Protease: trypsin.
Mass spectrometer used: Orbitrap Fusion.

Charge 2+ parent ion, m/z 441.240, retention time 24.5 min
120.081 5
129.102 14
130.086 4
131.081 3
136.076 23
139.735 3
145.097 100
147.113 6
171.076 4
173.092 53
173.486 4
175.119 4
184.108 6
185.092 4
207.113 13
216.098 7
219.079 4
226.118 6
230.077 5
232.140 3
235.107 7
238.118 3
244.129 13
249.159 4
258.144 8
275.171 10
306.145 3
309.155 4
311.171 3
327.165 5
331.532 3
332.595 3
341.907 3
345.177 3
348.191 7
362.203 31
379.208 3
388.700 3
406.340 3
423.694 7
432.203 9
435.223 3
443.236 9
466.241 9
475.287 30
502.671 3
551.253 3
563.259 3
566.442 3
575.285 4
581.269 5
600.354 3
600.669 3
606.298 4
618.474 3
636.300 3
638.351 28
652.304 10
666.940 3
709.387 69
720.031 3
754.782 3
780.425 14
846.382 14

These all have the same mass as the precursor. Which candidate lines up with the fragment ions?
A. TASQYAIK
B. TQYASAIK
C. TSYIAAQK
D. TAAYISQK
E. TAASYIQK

(D)
For the b and y ions, the match counts are 5 for A, 3 for B, 3 for C, 9 for D and 7 for E.

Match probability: 0.99
Fragment ions: 145.097: a2, 709.387: y6, 173.092: b2, 362.203: y3, 475.287: y4, 638.351: y5, 136.076: Imm-Y, 129.102: y1-H2O, 780.425: y7, 207.113: internal-AY-CO, 244.129: b3, 275.171: y2, 258.144: y2-NH3, 216.098: internal-SQ, 235.107: internal-AY, 348.191: internal-AYI, 147.113: y1, 226.118: b3-H2O, 130.086: y1-NH3, 435.223: internal-AYIS, 345.177: y3-NH3, 306.145: internal-AAY